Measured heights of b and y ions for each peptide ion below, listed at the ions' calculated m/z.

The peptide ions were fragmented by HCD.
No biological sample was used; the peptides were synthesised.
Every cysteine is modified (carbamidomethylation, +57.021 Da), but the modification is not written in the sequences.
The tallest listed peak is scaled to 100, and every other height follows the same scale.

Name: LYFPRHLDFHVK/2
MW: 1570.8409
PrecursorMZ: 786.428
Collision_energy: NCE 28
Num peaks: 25
147.113 5 y1
246.181 17 y2
277.155 12 b2
383.240 11 y3
424.223 2 b3
521.777 4 b8^2+
530.309 48 y4
574.820 14 y9^2+
595.311 4 b9^2+
645.336 3 y5
648.354 14 y10^2+
663.841 100 b10^2+
677.377 5 b5
713.375 67 b11^2+
729.886 4 y11^2+
758.420 2 y6
814.436 3 b6
895.478 4 y7
927.520 6 b7
1042.547 72 b8
1148.632 7 y9
1189.615 30 b9
1295.701 3 y10
1326.674 14 b10
1425.743 2 b11

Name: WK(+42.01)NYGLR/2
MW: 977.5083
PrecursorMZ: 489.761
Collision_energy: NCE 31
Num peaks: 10
175.119 17 y1
288.203 3 y2
345.224 15 y3
357.192 13 b2
396.722 3 y6^2+
471.235 3 b3
508.288 24 y4
622.331 100 y5
792.436 79 y6
804.404 2 b6

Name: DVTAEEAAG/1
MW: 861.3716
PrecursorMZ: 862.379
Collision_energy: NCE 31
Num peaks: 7
147.076 24 y2
215.103 46 b2
316.150 83 b3
387.187 89 b4
516.230 100 b5
645.273 68 b6
716.310 52 b7

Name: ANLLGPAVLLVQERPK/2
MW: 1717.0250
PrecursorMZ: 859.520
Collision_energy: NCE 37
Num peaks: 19
147.113 1 y1
186.087 100 b2
244.166 4 y2
299.171 52 b3
400.267 11 y3
469.277 3 b5
529.309 5 y4
625.385 2 y11^2+
653.896 6 y12^2+
657.368 17 y5
756.436 27 y6
869.520 27 y7
982.604 45 y8
1081.673 18 y9
1152.710 8 y10
1249.763 47 y11
1306.784 87 y12
1419.868 17 y13
1532.952 1 y14

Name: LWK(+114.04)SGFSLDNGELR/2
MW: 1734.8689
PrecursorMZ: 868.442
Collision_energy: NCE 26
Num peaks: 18
175.119 8 y1
288.203 10 y2
300.171 15 b2
474.267 6 y4
542.309 55 b3
588.310 20 y5
629.341 11 b4
703.337 16 y6
718.860 57 y12^2+
811.900 35 y13^2+
816.421 7 y7
833.430 8 b6
903.453 32 y8
920.462 6 b7
1050.521 16 y9
1107.543 47 y10
1194.575 100 y11
1436.713 15 y12

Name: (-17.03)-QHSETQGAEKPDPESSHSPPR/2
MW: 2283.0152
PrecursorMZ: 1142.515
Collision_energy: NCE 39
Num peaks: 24
175.119 5 y1
249.098 25 b2
272.172 3 y2
336.130 22 b3
369.224 19 y3
456.257 8 y4
465.173 20 b4
566.221 10 b5
593.315 4 y5
680.347 4 y6
694.279 7 b6
751.301 14 b7
767.379 11 y7
822.338 6 b8
951.380 4 b9
993.475 100 y9
1079.475 1 b10
1108.502 2 y10
1205.555 26 y11
1291.555 5 b12
1333.650 6 y12
1462.692 3 y13
1533.729 2 y14
1590.751 4 y15

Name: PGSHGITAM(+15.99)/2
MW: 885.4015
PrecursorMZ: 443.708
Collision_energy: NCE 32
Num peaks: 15
155.081 4 b2
166.053 100 y1
218.601 2 b5^2+
237.090 33 y2
242.114 2 b3
275.143 3 b6^2+
325.666 6 b7^2+
338.138 5 y3
361.185 2 b8^2+
379.172 7 b4
436.194 23 b5
549.278 15 b6
650.326 6 b7
721.363 8 b8
789.356 2 y8

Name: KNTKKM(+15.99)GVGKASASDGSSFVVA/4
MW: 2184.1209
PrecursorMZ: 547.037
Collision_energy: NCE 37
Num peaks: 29
189.123 100 y2
243.145 7 b2
288.192 1 y3
344.193 6 b3
374.213 2 b6^2+
439.915 2 b13^3+
452.258 5 b8^2+
468.926 4 b14^3+
472.288 12 b4
507.268 13 b15^3+
526.275 13 b16^3+
544.816 3 b10^2+
555.286 12 b17^3+
580.334 4 b11^2+
584.297 13 b18^3+
623.850 5 b12^2+
633.319 3 b19^3+
659.369 11 b13^2+
686.349 2 y21^3+
702.885 11 b14^2+
747.418 3 b6
760.398 14 b15^2+
788.909 15 b16^2+
804.440 3 b7
832.425 15 b17^2+
875.941 41 b18^2+
903.508 7 b8
949.475 18 b19^2+
960.530 2 b9

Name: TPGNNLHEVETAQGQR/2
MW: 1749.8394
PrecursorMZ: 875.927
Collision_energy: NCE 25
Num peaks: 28
175.119 6 y1
199.108 2 b2
360.199 5 y3
370.172 3 b4
484.215 7 b5
488.258 5 y4
559.295 5 y5
577.781 3 y10^2+
597.299 11 b6
660.342 12 y6
691.345 5 y12^2+
734.358 11 b7
748.366 11 y13^2+
776.877 100 y14^2+
789.385 17 y7
825.403 29 y15^2+
863.401 13 b8
888.453 20 y8
962.469 10 b9
1017.496 24 y9
1091.512 8 b10
1154.555 33 y10
1192.559 2 b11
1263.596 2 b12
1267.639 9 y11
1381.682 3 y12
1391.655 3 b13
1552.746 3 y14

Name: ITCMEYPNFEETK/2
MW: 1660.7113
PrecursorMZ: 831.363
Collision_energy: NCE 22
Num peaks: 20
147.113 3 y1
215.139 11 b2
248.160 7 y2
375.170 19 b3
377.203 6 y3
506.210 8 b4
635.253 22 b5
653.314 4 y5
724.297 66 y11^2+
767.357 4 y6
774.821 18 y12^2+
798.316 24 b6
864.410 100 y7
1027.473 53 y8
1156.516 37 y9
1285.523 2 b10
1287.556 24 y10
1414.565 2 b11
1447.587 13 y11
1548.635 1 y12

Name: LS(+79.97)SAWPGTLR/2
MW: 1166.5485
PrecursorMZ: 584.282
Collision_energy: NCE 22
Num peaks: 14
175.119 2 y1
281.090 6 b2
288.203 1 y2
365.206 2 y6^2+
368.122 1 b3
439.159 11 b4
446.272 3 y4
527.740 1 y9^2+
543.325 100 y5
625.238 9 b5
729.404 19 y6
800.441 4 y7
887.473 8 y8
1054.472 3 y9